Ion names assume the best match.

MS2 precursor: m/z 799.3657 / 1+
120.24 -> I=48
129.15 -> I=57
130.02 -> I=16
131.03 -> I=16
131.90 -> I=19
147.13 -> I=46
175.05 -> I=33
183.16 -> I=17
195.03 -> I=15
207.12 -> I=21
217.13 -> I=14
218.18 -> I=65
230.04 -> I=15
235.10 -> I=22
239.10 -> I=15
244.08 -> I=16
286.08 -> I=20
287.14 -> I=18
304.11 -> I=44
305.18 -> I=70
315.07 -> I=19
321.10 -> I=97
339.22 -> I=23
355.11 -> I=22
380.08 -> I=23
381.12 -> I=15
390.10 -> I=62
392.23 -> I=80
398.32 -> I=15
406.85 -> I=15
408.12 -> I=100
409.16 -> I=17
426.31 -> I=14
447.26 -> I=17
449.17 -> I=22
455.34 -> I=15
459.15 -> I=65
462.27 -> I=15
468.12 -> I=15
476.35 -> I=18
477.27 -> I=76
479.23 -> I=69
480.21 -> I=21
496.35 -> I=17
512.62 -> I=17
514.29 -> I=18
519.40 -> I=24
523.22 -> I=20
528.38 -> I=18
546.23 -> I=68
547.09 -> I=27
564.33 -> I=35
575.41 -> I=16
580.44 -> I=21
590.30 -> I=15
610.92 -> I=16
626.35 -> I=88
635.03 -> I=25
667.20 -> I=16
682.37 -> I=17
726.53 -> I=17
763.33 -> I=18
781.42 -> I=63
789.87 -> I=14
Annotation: 129.15 y1-18; 147.13 y1; 218.18 y2; 304.11 b2-17; 305.18 y3; 321.10 b2; 390.10 b3-18; 392.23 y4; 408.12 b3; 409.16 b3 M+1; 477.27 b4-18; 479.23 y5; 480.21 y5 M+1; 564.33 b5-18; 626.35 y6; 781.42 p-18
Putative IDs: {"[Acetyl]-MFSSSAK": "99%"}
Modifications: acetylation on the N-terminus; Elemental formula: C34H54N8O12S; Calculated monoisotopic mass: 798.3582 Da; Precursor mass error: +0.3 ppm; Share of listed intensity explained: 50%; Cleavages seen: 6 of 6; Order not shown by the fragments: none

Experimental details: Species: Homo sapiens. Recorded for this sample: material: cells; treatment: interferon-gamma; extract: anti-V5 immunoprecipitation, in-gel tryptic digest; method: nanoLC-MS/MS, Orbitrap Fusion. The proteins had been digested by trypsin. Fragmentation: HCD. The fragment scans are low resolution (about ±0.5 m/z).